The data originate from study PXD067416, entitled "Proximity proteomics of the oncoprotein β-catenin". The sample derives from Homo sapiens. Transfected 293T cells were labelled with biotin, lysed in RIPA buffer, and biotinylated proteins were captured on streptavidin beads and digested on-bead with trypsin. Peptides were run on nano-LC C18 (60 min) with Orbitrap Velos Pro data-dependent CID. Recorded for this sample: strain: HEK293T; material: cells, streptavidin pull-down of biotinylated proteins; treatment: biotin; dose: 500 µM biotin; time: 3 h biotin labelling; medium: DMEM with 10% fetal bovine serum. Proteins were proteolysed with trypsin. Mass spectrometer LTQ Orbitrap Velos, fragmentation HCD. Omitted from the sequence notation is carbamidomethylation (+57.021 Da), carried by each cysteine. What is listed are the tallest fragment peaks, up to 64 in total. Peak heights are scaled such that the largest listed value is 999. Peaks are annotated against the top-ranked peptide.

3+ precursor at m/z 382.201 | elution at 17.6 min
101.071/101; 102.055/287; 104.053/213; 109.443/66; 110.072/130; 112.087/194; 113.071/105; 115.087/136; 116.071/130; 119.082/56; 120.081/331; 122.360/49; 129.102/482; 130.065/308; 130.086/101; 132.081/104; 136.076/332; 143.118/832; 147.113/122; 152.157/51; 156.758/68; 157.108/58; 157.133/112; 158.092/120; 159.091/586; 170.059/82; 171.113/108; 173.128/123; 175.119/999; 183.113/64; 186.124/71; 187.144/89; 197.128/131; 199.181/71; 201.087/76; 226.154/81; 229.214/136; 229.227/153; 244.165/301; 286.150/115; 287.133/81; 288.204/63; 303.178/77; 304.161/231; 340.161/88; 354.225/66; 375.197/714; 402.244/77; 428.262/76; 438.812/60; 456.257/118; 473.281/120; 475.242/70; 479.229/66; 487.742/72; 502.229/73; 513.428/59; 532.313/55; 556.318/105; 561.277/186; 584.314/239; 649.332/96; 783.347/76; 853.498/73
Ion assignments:
ion	m/z
y1+	175.119
y2+	304.161
y3+	375.197
y4+	561.277
y7++	487.742
b2+	171.113
b4+	456.257
b5+	584.314
y1-H2O+	157.108
y1-NH3+	158.092
y2-H2O+	286.150
y2-NH3+	287.133
y7-NH3++	479.229
a2+	143.118
a4+	428.262
a5+	556.318
internal-AE	201.087
imm Q	101.071
imm E	102.055
imm R-NH3	112.087
imm W	159.091
Candidate: AVREQWAER
Probability correct: 99%
Next best: none in contention
Mods: none; Elemental formula: C49H77N17O15; Explained intensity: 51%; Bonds covered: 6 of 8; Protein: Apoptotic chromatin condensation inducer in the nucleus (ACIN1, Q9UKV3); Position in protein: 1141-1149; Neutral mass: 1143.581 Da